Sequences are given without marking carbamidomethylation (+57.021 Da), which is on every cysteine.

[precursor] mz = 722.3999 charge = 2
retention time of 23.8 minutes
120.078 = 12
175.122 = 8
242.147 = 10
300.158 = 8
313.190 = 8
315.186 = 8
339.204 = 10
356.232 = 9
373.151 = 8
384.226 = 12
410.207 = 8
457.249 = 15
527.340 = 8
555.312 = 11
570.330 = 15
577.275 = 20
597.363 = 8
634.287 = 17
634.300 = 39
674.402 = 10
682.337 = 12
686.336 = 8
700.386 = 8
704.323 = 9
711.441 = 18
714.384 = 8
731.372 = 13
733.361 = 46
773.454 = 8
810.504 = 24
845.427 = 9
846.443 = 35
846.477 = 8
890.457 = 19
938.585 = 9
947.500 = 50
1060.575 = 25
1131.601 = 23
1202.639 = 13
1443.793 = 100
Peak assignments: y1 at 175.12, y5 at 577.28, y6 at 634.30, y7 at 733.36, y8 at 846.44, y9 at 947.50, y10 at 1060.58, y11 at 1131.60, y12 at 1202.64, b3 at 242.15, b4 at 313.19, b5 at 384.23, b8 at 711.44, b9 at 810.50, b11 at 938.59, a5 at 356.23, prec at 1443.79
Ranked matches:
1) AGIAALTLVGAAEMR	almost certain, 99%
Calculated mass: 1442.7915 Da | Mass error: -4.4 ppm | Intensity explained: 65% | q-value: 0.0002 | Measured neutral mass: 1442.785 Da

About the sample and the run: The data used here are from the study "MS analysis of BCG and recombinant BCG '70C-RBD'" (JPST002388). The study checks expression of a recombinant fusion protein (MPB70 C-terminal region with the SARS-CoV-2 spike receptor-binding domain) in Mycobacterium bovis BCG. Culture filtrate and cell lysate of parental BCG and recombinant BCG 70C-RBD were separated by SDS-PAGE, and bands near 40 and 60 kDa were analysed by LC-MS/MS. The sample: organism: Mycobacterium bovis BCG; medium: Sauton medium; extract: SDS-PAGE gel band, in-gel trypsin digest. The proteins had been digested by trypsin. For these measurements the instrument was TripleTOF 5600.